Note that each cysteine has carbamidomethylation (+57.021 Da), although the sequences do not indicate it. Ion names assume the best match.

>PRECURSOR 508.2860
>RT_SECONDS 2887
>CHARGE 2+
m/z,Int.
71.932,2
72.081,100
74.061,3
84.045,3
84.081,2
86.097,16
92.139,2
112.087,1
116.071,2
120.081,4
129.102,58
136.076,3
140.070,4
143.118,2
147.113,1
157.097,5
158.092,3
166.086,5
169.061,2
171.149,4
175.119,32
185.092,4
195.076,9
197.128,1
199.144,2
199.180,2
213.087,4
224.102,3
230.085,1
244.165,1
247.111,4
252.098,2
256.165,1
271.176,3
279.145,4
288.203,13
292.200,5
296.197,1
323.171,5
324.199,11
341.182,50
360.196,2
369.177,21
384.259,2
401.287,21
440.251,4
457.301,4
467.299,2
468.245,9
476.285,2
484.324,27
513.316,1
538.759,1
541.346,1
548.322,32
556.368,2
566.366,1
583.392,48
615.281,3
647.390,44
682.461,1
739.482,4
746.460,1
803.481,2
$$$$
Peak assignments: 175.12 y_1+, 288.20 y_2+, 401.29 y_3+, 548.32 y_4+, 647.39 y_5+, 324.20 y_5++, 746.46 y_6+, 803.48 y_7+, 213.09 b_2+, 369.18 b_4+, 468.25 b_5+, 615.28 b_6+, 158.09 y_1-NH3+, 271.18 y_2-NH3+, 384.26 y_3-NH3+, 484.32 y_4-CH4SO+, 583.39 y_5-CH4SO+, 292.20 y_5-CH4SO++, 682.46 y_6-CH4SO+, 739.48 y_7-CH4SO+, 195.08 b_2-H2O+, 252.10 b_3-H2O+, 84.05 a_1+, 185.09 a_2+, 341.18 a_4+, 440.25 a_5+, 476.29 parent-CH4SO++, 129.10 internal-GV-CO, 157.10 internal-GV, 171.15 internal-VV-CO, 199.14 internal-VV, 247.11 internal-VM[+15.9949], 256.17 internal-GVV, 360.20 internal-VM[+15.9949]L, 72.08 imm. V, 74.06 imm. T, 86.10 imm. L/I, 112.09 imm. R-NH3
Suggested sequence: [-17.0265]-QTGVVM[+15.9949]LLR
Chance of being right: 99%
Formula: C44H78N12O13S; Share of listed intensity explained: 90%; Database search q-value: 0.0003; Neutral mass: 1014.557 Da

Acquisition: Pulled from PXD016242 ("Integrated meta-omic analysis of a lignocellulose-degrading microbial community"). Conditions of this sample: organism: SEM1b microbial consortium (Ruminiclostridium thermocellum, Coprothermobacter proteolyticus, Methanothermobacter thermautotrophicus and others); material: cells from culture; medium: spruce cellulose medium; time: 23 h. Digested with trypsin. The instrument in this experiment was Q Exactive; ions were fragmented by HCD.